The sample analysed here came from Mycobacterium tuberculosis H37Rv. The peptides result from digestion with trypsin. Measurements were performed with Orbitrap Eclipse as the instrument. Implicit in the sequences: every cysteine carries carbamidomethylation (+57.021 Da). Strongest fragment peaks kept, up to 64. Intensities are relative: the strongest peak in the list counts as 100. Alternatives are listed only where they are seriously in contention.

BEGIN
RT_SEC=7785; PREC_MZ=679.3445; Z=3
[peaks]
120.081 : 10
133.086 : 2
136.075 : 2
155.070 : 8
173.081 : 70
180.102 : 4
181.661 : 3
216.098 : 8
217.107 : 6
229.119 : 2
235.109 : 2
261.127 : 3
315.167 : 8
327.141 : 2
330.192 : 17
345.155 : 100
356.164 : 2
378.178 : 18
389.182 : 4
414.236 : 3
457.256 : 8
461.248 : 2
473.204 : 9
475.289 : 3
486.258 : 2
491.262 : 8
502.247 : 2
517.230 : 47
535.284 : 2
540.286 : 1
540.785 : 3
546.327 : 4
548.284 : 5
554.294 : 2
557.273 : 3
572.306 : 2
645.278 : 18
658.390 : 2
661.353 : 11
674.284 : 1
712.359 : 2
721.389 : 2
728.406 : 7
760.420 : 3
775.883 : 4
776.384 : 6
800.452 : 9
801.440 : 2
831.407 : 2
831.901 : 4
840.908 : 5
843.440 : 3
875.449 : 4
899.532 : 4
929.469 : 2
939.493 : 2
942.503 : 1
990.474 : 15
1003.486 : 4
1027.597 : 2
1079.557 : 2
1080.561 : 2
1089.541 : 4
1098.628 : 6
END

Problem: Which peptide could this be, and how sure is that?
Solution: SQVVGTIDFVDDVDAGTVAK 0.99

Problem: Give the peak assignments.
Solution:
m/z 990.474: y10
m/z 661.353: y7
m/z 120.081: immonium F
m/z 216.098: b2
m/z 315.167: b3
m/z 875.449: y9
m/z 546.327: y6
m/z 1089.541: y11
m/z 475.289: y5
m/z 414.236: b4
m/z 760.420: y8
m/z 929.469: b9-H2O
m/z 554.294: b6-H2O
m/z 572.306: b6
Apparently also in the isolation window: LM[+15.9949]AQVAAGIEAIR, 2+, precursor 679.88. Ions: b2 261.127, y6 658.390, y9 899.532, y10 1027.597, y11 1098.628